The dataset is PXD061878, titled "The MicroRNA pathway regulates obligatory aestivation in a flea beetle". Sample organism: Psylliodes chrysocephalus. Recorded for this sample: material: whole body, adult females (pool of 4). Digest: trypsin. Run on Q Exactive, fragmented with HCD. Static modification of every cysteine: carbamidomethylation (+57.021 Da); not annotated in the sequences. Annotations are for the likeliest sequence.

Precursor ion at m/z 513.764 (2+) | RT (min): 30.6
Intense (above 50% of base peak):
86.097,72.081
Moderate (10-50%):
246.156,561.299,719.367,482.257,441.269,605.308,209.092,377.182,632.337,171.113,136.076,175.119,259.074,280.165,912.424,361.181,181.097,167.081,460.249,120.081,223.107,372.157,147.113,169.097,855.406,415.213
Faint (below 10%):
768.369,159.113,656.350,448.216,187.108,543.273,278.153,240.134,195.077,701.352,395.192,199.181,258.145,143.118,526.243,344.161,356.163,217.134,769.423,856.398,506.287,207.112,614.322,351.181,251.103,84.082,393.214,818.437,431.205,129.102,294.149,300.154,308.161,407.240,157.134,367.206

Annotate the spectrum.
175.119 = y1+ +R; 246.156 = y2+ +A; 361.181 = y3+ +D; 460.249 = y4+ +V; 561.299 = y5+ +T; 632.337 = y6+ +A; 719.367 = y7+ +S; 818.437 = y8+ +V; 209.092 = b2+ +[-17.0265]-QP; 308.161 = b3+ +V; 395.192 = b4+ +S; 614.322 = y6-H2O+; 701.352 = y7-H2O+; 351.181 = y7-H2O++; 377.182 = b4-H2O+; 448.216 = b5-H2O+; 181.097 = a2+; 280.165 = a3+; 159.113 = int(VS-CO); 169.097 = int(VS-H2O); 187.108 = int(VS); 240.134 = int(VSA-H2O); 258.145 = int(VSA); 72.081 = immonium V

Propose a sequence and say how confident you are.
  [-17.0265]-QPVSATVDAR: high

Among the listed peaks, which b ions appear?
b2, b3 and b4.

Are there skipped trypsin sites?
There are none.

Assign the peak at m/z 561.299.
m/z 561.299 is identified as y5+, representing the last 5 residues (TVDAR), charge 1+.